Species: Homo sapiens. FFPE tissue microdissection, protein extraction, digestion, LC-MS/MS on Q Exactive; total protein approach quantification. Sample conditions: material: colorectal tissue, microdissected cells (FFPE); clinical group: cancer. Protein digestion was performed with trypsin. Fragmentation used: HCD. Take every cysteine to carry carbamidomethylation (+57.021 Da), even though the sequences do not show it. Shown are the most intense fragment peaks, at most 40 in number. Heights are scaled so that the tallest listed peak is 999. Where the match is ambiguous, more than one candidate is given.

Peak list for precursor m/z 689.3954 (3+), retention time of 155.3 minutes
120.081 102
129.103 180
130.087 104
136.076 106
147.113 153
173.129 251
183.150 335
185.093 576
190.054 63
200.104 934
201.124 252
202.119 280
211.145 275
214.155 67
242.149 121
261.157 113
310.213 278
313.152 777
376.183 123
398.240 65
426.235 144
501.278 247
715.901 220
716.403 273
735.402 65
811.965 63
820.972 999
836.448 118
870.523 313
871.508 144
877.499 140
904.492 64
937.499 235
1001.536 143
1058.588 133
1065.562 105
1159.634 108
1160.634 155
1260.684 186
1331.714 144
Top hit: [Acetyl]-AAQIPIVATTSTPGIVRNSK (99%)
Formula: C90H156N26O29; Matched intensity: 74%; Source protein: INO80 complex subunit C (INO80C, Q6PI98); Protein positions: 2-21; Observed mass: 2065.164 Da; Order not shown by the fragments: A1-A2, P5-I6, S11-T12, P13-S19
Ion assignments:
m/z 147.113: y1+ +K
m/z 870.523: y8+
m/z 1058.588: y10+ +ST
m/z 1159.634: y11+ +T
m/z 1260.684: y12+ +T
m/z 1331.714: y13+ +A
m/z 715.901: y14++ +V
m/z 820.972: y16++ +PI
m/z 877.499: y17++ +I
m/z 185.093: b2+ +[Acetyl]-AA
m/z 313.152: b3+ +Q
m/z 426.235: b4+ +I
m/z 129.103: y1-H2O+
m/z 130.087: y1-NH3+
m/z 811.965: y16-H2O++
m/z 398.240: a4+
m/z 183.150: IP-CO internal
m/z 200.104: AQ internal
m/z 211.145: IP internal
m/z 214.155: QI-CO internal
m/z 242.149: QI internal
m/z 310.213: PIV internal
m/z 716.403: y14++ M+1
m/z 1160.634: y11+ M+1